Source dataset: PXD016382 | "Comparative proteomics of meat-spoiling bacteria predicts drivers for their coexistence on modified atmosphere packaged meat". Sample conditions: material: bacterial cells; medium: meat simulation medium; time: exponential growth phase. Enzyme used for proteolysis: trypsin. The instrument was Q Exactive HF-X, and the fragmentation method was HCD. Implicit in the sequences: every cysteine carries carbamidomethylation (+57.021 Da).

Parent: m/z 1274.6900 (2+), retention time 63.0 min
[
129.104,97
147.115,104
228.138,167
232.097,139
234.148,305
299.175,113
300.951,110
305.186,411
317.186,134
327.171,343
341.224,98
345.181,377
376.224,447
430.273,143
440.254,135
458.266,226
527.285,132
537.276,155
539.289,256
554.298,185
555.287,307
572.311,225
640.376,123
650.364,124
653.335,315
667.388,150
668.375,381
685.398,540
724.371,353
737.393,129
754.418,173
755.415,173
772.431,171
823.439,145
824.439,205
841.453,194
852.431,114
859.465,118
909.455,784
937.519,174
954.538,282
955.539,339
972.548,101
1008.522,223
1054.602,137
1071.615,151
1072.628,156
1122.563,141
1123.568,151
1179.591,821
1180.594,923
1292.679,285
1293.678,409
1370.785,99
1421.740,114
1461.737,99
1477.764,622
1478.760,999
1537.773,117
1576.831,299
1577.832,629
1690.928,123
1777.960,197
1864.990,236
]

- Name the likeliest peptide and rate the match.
  SGSIINLSSIVGQIGNVGQANYAASK (99%)

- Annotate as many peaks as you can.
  {"129.104": "y1-H2O", "147.115": "y1", "228.138": "internal IN", "232.097": "b3", "234.148": "y2", "299.175": "internal GQI", "305.186": "y3", "317.186": "a4", "327.171": "b4-H2O", "341.224": "internal IIN", "345.181": "b4", "376.224": "y4", "430.273": "a5", "440.254": "b5-H2O", "458.266": "b5", "539.289": "y5", "554.298": "b6-H2O", "555.287": "b6-NH3", "572.311": "b6", "653.335": "y6", "667.388": "b7-H2O", "668.375": "b7-NH3", "685.398": "b7", "724.371": "y7", "754.418": "b8-H2O", "772.431": "b8", "841.453": "b9-H2O", "852.431": "y8", "859.465": "b9", "909.455": "y9", "954.538": "b10-H2O", "955.539": "b10-H2O iso1", "972.548": "b10", "1008.522": "y10", "1071.615": "b11", "1122.563": "y11", "1123.568": "y11 iso1", "1179.591": "y12", "1180.594": "y12 iso1", "1292.679": "y13", "1293.678": "y13 iso1", "1477.764": "y15", "1478.760": "y15 iso1", "1576.831": "y16"}

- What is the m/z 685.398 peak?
  m/z 685.398 is due to b7, that is, the first 7 residues (SGSIINL), charge 1+.

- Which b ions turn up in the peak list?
  b3, b4, b5, b6, b7, b8, b9, b10 and b11.

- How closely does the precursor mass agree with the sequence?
  Error +14.2 ppm vs. calculated m/z 1274.6719.